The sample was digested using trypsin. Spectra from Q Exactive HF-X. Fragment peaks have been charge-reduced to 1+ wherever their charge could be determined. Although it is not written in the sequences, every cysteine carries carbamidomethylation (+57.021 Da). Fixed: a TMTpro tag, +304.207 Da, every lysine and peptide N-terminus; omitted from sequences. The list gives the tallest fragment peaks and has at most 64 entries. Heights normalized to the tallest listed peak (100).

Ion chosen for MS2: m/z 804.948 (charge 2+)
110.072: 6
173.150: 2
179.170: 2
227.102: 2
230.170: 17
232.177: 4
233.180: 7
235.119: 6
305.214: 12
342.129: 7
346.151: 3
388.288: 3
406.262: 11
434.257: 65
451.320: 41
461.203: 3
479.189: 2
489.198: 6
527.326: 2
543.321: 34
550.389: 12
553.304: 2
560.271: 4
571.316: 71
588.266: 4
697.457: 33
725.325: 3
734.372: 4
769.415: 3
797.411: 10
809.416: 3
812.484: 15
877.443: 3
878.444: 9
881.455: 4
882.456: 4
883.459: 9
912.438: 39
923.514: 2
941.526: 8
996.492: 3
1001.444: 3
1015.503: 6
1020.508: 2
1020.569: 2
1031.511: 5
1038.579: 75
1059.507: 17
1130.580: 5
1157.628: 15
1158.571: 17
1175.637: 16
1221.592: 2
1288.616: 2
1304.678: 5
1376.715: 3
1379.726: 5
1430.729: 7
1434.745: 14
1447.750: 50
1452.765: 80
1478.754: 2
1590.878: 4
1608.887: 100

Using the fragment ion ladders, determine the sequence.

The neutral mass of the precursor (m/z 804.948, 2+) is 1607.881 Da.

Reading from the C-terminal end, the y series starts at water plus a proton (19.018):
y1 451.320: +432.302 = K(+304.21)
y2 550.389: +99.069 = V
y3 697.457: +147.068 = F
y4 812.484: +115.027 = D
y5 941.526: +129.042 = E
y6 1038.579: +97.053 = P
y7 1175.637: +137.058 = H
End of the y ladder to MH+: 433.25 = E with the terminal +304.21

b ladder as read from the N-terminus, with a proton (1.007) as the base:
b1 434.257: +433.250 = E with the terminal +304.21
b2 571.316: +137.059 = H
b4 797.411: +226.095 = tentatively E + P, order unknown
b5 912.438: +115.027 = D
b6 1059.507: +147.069 = F
b7 1158.571: +99.064 = V
Last b ion to MH+ minus water: 432.31 = K(+304.21)

The matched peptide reads EHPEDFVK and has a calculated mass of 1607.880 Da.

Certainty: 0.99
Fragment ions: 1608.887 [parent]; 1038.579 [y6]; 571.316 [b2]; 434.257 [b1]; 451.320 [y1]; 912.438 [b5]; 543.321 [a2]; 697.457 [y3]; 1059.507 [b6]; 1158.571 [b7]; 1175.637 [y7]; 812.484 [y4]; 1157.628 [y7-H2O]; 550.389 [y2]; 305.214 [intact tag]; 406.262 [a1]; 797.411 [b4]; 941.526 [y5]; 342.129 [internal PED]; 489.198 [internal PEDF]; 235.119 [internal HP]; 110.072 [immonium H]; 1130.580 [a7]; 1031.511 [a6]; 588.266 [internal PEDFV]; 769.415 [a4]; 479.189 [internal HPED]; 227.102 [internal PE]; 1020.569 [y6-H2O]; 923.514 [y5-H2O]; 553.304 [b2-H2O]